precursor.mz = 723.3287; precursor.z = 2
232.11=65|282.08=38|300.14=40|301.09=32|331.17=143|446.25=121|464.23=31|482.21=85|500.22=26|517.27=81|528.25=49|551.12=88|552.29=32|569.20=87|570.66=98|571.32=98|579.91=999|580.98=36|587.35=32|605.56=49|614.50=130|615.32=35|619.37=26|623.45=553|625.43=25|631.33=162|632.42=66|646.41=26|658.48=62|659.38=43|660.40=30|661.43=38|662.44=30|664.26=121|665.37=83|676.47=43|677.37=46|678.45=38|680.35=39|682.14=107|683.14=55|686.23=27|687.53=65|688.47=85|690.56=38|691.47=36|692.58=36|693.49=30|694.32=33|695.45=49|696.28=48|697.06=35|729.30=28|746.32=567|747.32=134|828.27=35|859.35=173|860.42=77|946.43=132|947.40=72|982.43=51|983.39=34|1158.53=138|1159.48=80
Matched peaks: 232.11 = y2, 331.17 = y3, 446.25 = y4, 482.21 = b5-H2O, 517.27 = y5, 569.20 = b6-H2O, 579.91 = y11++, 587.35 = b6, 614.50 = y12-H2O++, 623.45 = y12++, 631.33 = y6, 632.42 = y6 iso1, 729.30 = y7-NH3, 746.32 = y7, 747.32 = y7 iso1, 859.35 = y8, 860.42 = y8 iso1, 946.43 = y9, 947.40 = y9 iso1, 982.43 = b10-H2O, 1158.53 = y11, 1159.48 = y11 iso1
Best hit: EASPDSIDNADVGR - near certain, 99%
Modified residues: none
Chemical formula: C57H92N18O26
Matched intensity: 66%
Bonds covered: 10 of 13
Precursor neutral mass: 1444.643 Da
Order not fixed by the main ion series: E1-A2, P4-D5, G13-R14

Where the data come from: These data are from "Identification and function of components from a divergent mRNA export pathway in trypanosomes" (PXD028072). Material from Trypanosoma cruzi Dm28c was analysed. Conditions of this sample: strain: Dm28c; genotype: wild type. Digested with trypsin. The instrument in this experiment was LTQ Orbitrap XL ETD. Low-resolution MS/MS; allow 0.5 m/z on fragment masses.